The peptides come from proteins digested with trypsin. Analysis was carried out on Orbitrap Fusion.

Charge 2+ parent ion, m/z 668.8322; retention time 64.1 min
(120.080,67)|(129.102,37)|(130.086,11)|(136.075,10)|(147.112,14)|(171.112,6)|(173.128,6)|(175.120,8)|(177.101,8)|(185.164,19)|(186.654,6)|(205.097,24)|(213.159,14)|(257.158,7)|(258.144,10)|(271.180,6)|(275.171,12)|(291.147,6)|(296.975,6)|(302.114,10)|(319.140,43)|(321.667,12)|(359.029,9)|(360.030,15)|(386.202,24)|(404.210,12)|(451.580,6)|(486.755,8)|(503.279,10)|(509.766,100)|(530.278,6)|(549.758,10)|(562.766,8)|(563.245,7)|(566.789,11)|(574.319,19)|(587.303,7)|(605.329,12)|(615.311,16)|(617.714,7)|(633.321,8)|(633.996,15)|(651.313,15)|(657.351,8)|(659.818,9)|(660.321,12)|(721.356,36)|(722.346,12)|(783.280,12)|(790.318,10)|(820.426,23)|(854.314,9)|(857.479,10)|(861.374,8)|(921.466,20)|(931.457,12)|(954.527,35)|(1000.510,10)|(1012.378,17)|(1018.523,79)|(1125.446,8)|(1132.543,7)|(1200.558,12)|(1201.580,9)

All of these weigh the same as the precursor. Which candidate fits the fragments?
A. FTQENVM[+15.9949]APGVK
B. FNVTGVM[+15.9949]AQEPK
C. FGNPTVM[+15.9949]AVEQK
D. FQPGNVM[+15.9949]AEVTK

C

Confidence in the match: 0.99
Fragment matches: y9(2+) = 509.766; y9 = 1018.523; F immonium = 120.080; b3 = 319.140; y1-H2O = 129.102; y6 = 721.356; y9-CH4SO = 954.527; b2 = 205.097; y3-H2O = 386.202; y7 = 820.426; y8 = 921.466; y5 = 574.319; y1 = 147.112; y3 = 404.210; precursor-NH3(2+) = 660.321; y2 = 275.171; y10(2+) = 566.789; y1-NH3 = 130.086; b3-NH3 = 302.114; y2-NH3 = 258.144; y4 = 503.279; y9-H2O = 1000.510; precursor-H2O(2+) = 659.818; a2 = 177.101; a3 = 291.147; AV internal = 171.112